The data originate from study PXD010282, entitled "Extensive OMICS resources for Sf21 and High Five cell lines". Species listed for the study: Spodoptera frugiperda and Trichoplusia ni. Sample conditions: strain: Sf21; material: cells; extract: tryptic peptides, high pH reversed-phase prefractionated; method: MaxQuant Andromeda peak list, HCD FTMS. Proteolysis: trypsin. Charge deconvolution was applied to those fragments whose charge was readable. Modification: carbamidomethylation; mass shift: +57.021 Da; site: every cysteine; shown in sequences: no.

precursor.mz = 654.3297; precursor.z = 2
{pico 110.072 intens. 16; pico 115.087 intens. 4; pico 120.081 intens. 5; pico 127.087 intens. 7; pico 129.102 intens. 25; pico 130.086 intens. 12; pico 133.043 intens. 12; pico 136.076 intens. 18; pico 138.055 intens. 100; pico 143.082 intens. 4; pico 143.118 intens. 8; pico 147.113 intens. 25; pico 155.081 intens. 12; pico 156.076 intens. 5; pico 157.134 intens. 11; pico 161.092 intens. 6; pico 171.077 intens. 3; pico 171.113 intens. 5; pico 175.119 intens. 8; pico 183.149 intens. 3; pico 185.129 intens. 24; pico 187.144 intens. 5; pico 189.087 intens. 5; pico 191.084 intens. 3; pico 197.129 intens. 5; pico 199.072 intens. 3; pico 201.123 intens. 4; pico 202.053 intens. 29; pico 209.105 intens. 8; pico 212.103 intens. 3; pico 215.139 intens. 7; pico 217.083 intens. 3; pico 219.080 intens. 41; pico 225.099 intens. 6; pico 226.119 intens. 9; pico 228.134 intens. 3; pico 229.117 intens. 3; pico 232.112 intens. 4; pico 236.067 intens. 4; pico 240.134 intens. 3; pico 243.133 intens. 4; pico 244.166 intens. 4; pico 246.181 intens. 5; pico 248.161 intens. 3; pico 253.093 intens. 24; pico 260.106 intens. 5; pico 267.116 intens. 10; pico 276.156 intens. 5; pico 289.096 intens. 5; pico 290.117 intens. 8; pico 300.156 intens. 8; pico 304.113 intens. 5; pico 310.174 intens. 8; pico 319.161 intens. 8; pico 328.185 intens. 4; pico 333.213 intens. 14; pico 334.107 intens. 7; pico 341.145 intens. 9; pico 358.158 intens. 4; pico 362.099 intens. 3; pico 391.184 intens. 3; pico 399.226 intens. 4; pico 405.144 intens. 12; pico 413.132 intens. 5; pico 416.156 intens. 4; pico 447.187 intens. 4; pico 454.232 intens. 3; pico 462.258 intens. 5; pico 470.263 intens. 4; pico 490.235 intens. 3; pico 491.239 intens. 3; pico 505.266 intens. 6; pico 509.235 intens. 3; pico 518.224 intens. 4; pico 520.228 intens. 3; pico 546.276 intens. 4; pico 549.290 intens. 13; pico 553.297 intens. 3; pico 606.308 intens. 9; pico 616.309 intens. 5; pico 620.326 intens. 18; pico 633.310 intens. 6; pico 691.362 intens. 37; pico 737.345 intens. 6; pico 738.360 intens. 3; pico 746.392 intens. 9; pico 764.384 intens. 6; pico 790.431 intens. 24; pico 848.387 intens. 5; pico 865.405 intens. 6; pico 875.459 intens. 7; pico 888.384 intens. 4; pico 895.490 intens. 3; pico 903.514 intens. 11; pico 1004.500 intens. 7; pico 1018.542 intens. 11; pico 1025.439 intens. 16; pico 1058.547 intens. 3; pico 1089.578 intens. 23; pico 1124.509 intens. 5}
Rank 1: AM(+15.99)ADLVAASESVK (confident)
Calculated monoisotopic mass: 1306.6439 Da
Mass error: +0.7 ppm
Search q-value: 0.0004
Neutral mass: 1306.645 Da
Peak assignments: 129.102 is y(1)-H2O, 130.086 is y(1)-NH3, 147.113 is y(1), 155.081 is b(2)-CH4SO, 191.084 is a(2), 219.080 is b(2), 226.119 is b(3)-CH4SO, 246.181 is y(2), 290.117 is b(3), 300.156 is internal-ADL, 304.113 is internal-SES, 328.185 is internal-DLV, 333.213 is y(3), 334.107 is internal-M(+15.99)AD, 341.145 is b(4)-CH4SO, 399.226 is internal-ADLV, 405.144 is b(4), 454.232 is b(5)-CH4SO, 462.258 is y(4), 490.235 is a(5), 518.224 is b(5), 549.290 is y(5), 553.297 is b(6)-CH4SO, 620.326 is y(6), 691.362 is y(7), 790.431 is y(8), 903.514 is y(9), 1018.542 is y(10), 1089.578 is y(11)